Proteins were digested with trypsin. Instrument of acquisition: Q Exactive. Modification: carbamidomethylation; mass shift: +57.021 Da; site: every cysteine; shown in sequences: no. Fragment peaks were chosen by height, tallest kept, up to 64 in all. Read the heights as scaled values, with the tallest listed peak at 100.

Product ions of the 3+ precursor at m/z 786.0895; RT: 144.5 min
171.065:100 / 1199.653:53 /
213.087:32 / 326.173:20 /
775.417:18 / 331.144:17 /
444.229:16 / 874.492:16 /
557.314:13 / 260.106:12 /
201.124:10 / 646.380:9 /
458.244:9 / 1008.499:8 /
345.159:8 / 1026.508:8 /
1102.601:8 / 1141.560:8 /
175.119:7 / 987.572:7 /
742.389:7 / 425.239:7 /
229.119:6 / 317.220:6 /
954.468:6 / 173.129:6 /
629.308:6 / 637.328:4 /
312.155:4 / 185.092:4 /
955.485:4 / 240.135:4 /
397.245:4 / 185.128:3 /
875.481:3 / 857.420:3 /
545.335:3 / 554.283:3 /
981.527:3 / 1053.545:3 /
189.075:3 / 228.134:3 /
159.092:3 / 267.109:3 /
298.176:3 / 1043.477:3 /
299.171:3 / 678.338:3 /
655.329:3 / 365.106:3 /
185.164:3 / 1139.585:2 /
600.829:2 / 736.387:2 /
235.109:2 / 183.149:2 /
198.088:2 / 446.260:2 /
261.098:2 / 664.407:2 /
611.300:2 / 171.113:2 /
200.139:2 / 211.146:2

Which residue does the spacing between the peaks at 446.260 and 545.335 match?
The gap equals 99.075 and corresponds to valine (V), which has a residue mass of 99.068.

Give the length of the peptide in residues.
A total of 23 residues.

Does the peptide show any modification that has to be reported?
No, none.

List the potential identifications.
VCAILGQGGTSIPDIVETVEAVK
Est. probability: 99%

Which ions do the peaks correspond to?
mz,ion
317.220,y3+
446.260,y4+
545.335,y5+
646.380,y6+
775.417,y7+
874.492,y8+
987.572,y9+
1102.601,y10+
1199.653,y11+
260.106,b2+
331.144,b3+
444.229,b4+
557.314,b5+
742.389,b7+
1026.508,b11-H2O+
1139.585,b12-H2O+
298.176,SIP internal
299.171,LGQ internal
326.173,IPD internal
345.159,CAI internal
425.239,PDIV internal
458.244,CAIL internal
554.283,PDIVE internal
655.329,PDIVET internal

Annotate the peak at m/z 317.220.
mz=317.220; ion=y3+; description=the last 3 residues (AVK), charge 1+

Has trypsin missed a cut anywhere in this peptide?
The peptide contains none.